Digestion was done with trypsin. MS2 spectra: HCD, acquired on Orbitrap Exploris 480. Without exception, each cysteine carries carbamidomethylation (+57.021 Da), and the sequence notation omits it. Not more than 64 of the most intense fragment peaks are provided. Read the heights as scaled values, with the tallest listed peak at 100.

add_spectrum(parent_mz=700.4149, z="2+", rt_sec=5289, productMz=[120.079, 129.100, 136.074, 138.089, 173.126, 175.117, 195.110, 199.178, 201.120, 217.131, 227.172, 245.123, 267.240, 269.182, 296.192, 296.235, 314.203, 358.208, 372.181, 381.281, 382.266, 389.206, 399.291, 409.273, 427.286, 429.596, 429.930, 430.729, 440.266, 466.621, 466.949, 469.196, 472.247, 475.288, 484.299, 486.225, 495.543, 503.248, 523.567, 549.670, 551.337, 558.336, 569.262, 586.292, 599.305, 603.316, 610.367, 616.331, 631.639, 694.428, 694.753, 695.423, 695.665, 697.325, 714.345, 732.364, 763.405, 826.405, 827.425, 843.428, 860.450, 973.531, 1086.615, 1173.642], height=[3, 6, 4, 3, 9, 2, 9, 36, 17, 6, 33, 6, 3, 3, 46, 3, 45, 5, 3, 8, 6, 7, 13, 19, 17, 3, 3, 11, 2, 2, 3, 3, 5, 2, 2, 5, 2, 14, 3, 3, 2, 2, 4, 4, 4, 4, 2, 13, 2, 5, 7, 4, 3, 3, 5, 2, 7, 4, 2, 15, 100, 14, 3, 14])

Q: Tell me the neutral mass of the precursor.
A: Multiplying (m/z − 1.00728) by 2 gives a neutral mass of 1398.815 Da.

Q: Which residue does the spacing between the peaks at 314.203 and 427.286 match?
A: Observed 113.083, residue mass 113.084, matched to leucine or isoleucine (L/I).

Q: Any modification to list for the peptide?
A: No, none.

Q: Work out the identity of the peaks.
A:
ion	m/z
imm. F	120.079
y1-H2O	129.100
internal LS-CO	173.126
a2	199.178
internal LS	201.120
internal PF-CO	217.131
b2	227.172
internal PF	245.123
b3-H2O	296.192
b3	314.203
internal LPF	358.208
y3-NH3	372.181
y3	389.206
a4	399.291
b4-H2O	409.273
b4	427.286
y7^2	430.729
internal PFLN	472.247
y4-NH3	486.225
y4	503.248
internal PFLNN	586.292
y5-NH3	599.305
y5	616.331
internal PFLNNQ	714.345
y6	763.405
y7-NH3	843.428
y7	860.450
y8	973.531
y9	1086.615
y10	1173.642

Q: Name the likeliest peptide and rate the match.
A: ILSLLPFLNNQK - 90%

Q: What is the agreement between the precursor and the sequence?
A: Taking 700.4190 as the calculated m/z, the error equals -5.9 ppm.

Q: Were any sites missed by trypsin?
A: No.